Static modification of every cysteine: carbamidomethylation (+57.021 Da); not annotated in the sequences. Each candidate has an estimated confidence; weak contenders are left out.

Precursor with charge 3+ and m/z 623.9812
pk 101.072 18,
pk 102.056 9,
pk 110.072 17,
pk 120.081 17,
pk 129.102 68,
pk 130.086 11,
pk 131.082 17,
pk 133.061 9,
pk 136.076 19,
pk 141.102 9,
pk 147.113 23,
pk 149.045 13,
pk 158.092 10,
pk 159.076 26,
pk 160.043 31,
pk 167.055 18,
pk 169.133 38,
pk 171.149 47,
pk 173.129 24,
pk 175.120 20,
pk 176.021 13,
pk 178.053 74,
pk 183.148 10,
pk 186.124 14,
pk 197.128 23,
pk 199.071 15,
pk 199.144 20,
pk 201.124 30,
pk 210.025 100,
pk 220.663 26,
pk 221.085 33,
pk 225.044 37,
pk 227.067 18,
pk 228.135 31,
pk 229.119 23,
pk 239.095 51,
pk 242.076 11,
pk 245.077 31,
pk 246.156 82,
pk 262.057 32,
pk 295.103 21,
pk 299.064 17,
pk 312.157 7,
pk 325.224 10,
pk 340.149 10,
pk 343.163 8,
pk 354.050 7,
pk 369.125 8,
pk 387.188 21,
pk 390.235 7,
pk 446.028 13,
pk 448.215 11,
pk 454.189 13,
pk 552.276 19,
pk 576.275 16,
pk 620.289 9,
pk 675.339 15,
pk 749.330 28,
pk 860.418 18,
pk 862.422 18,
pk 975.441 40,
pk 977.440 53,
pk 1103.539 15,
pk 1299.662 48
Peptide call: EDLNVPVKDGQVQSDAR
Estimated confidence: 99%
PTMs: none
Elemental formula: C77H128N24O30
Share of listed intensity explained: 28%
Backbone bonds with an ion: 10 of 16
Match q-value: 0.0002
Order not fixed by the main ion series: E1-D2, L3-V5, P6-V7, G10-Q11, S14-D15
Explained peaks: 101.072: imm(Q) | 102.056: a1 | 158.092: y1-NH3 | 175.120: y1 | 227.067: b2-H2O | 245.077: b2 | 246.156: y2 | 325.224: int. PVK | 340.149: b3-H2O | 343.163: int. DLN | 448.215: y4 | 454.189: b4-H2O | 552.276: y10^2 | 576.275: y5 | 675.339: y6 | 860.418: y8 | 862.422: y16-NH3^2 | 975.441: y9 | 1103.539: y10 | 1299.662: y12

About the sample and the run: Proteins were subjected to digestion with trypsin. Data acquired on Orbitrap Fusion. These are deconvoluted peaks, so an ion of higher charge, the precursor included, can appear at its 1+ m/z.